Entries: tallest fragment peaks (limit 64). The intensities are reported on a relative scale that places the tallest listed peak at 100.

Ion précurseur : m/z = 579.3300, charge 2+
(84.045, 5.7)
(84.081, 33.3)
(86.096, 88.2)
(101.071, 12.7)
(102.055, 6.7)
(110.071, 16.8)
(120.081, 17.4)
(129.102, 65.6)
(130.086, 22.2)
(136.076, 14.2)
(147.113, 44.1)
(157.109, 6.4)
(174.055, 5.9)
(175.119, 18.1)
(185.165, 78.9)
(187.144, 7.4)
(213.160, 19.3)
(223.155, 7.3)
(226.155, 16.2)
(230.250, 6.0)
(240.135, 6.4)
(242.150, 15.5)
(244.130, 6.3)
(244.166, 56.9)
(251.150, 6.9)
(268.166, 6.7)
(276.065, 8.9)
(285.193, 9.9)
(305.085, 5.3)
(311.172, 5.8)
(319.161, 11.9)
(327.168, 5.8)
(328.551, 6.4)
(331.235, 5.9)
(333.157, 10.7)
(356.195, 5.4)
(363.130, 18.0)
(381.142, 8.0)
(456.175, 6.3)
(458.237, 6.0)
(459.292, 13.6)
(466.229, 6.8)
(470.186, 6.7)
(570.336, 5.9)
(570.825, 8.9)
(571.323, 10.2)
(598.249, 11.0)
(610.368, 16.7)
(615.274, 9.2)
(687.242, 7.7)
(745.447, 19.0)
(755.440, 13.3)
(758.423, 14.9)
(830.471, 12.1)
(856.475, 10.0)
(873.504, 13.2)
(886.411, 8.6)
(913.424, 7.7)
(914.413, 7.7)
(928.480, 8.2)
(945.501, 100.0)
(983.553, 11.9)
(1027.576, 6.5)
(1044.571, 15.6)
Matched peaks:
147.113: y1 +K
331.235: y3 +IA
459.292: y4 +Q
830.471: y8
945.501: y9 +N(deam)
1044.571: y10 +V
213.160: b2 +IV
129.102: y1-H2O
130.086: y1-NH3
755.440: y7-H2O
928.480: y9-NH3
185.165: a2
242.150: LQ internal
356.195: NLQ internal
84.045: imm. Q-NH3
84.081: imm. K-NH3
86.096: imm. L/I
101.071: imm. Q
Peptide: IVN(deam)GSNLQIAK
Est. probability: 98%
Molecular formula: C50H88N14O17; Precursor mass error: +0.2 ppm; Explained intensity: 53%; Bonds covered: 6 of 10

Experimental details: Material from Borreliella burgdorferi was analysed. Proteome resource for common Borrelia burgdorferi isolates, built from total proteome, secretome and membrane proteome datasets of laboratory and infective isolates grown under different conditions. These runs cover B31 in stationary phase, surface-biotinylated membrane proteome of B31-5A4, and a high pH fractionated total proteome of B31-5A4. Sample details: run type: fraction series; strain: B31-5A4; extract: total proteome, high pH reversed-phase fractionation; fraction: fraction 1.